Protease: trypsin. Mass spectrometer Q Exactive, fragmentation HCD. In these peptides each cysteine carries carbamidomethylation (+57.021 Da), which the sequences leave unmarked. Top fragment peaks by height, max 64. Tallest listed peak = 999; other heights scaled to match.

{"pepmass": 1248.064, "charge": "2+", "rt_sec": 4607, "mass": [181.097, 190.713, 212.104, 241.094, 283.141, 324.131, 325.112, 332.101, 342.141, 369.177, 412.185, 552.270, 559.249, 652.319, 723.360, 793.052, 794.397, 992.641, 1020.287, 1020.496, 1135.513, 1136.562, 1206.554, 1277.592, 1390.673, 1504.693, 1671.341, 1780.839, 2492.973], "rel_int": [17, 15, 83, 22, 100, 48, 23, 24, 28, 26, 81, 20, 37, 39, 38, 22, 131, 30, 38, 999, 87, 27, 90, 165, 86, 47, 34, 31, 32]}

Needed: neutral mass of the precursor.
2494.113 Da; that is (m/z − 1.00728) times 2.

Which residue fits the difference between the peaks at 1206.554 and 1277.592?
The gap is 71.038, which matches alanine (A), residue mass 71.037.

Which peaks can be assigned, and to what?
int(PN)	212.104
int(PNA)	283.141
b3	332.101
int(PEAA)	369.177
int(PNAE)	412.185
int(PNAEF)	559.249
y5	652.319
y6	723.360
y7	794.397
y9	1020.496
y10	1135.513
y11	1206.554
y12	1277.592
y13	1390.673
y16	1780.839

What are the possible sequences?
GNCTPNAEFNIAADPEAAACVFR [0.99]

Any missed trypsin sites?
Missed sites: 0.

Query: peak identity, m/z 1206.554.
mz=1206.554; ion=y11; description=the last 11 residues (ADPEAAACVFR), charge 1+

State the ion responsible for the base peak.
Ion y9 is the peak at m/z 1020.496: the last 9 residues (PEAAACVFR), charge 1+.